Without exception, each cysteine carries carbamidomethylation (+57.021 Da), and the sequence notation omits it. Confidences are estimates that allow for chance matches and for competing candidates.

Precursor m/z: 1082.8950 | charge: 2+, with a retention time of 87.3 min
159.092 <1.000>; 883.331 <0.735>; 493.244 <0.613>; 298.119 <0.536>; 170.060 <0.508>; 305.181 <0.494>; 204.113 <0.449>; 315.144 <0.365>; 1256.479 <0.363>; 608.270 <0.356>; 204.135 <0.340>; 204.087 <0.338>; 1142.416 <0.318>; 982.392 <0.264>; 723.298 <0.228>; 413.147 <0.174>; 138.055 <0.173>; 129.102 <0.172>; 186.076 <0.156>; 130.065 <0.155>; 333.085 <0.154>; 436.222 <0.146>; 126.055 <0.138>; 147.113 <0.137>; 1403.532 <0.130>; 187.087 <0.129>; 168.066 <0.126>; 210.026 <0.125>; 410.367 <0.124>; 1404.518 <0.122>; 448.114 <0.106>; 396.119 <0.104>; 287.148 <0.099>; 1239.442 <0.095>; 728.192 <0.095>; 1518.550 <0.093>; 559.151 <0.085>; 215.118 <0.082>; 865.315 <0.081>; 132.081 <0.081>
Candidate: WQDGCDFNCVCDDGMTGK - near certain
Molecular formula: C86H125N25O33S4
Bonds covered: 14 of 17
From protein: Uncharacterized protein (DPMN_171461, A0A9D4IFL1)
Protein positions: 2144-2161
Residues the ladder does not order: W1-Q2, D3-C5
Labelled peaks:
159.092 <1.000> immonium W; 883.331 <0.735> y8; 493.244 <0.613> y5; 298.119 <0.536> b2-NH3; 170.060 <0.508> ?; 305.181 <0.494> y3; 204.113 <0.449> ?; 315.144 <0.365> b2; 1256.479 <0.363> y11; 608.270 <0.356> y6; 204.135 <0.340> y2; 204.087 <0.338> ?; 1142.416 <0.318> y10; 982.392 <0.264> y9; 723.298 <0.228> y7; 413.147 <0.174> b3-NH3; 138.055 <0.173> ?; 129.102 <0.172> y1-H2O; 186.076 <0.156> ?; 130.065 <0.155> ?; 333.085 <0.154> int DGC; 436.222 <0.146> y4; 126.055 <0.138> ?; 147.113 <0.137> y1; 1403.532 <0.130> y12; 187.087 <0.129> ?; 168.066 <0.126> ?; 210.026 <0.125> ?; 410.367 <0.124> ?; 1404.518 <0.122> ?; 448.114 <0.106> int DGCD; 396.119 <0.104> ?; 287.148 <0.099> a2; 1239.442 <0.095> y11-NH3; 728.192 <0.095> ?; 1518.550 <0.093> y13; 559.151 <0.085> ?; 215.118 <0.082> ?; 865.315 <0.081> y8-H2O; 132.081 <0.081> ?

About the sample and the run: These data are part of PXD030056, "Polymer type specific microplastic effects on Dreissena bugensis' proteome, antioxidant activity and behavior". The sample originates from Dreissena rostriformis bugensis. Sample conditions: material: digestive gland. Digestion of the proteins employed trypsin. What were the spectra measured on? Q Exactive HF-X.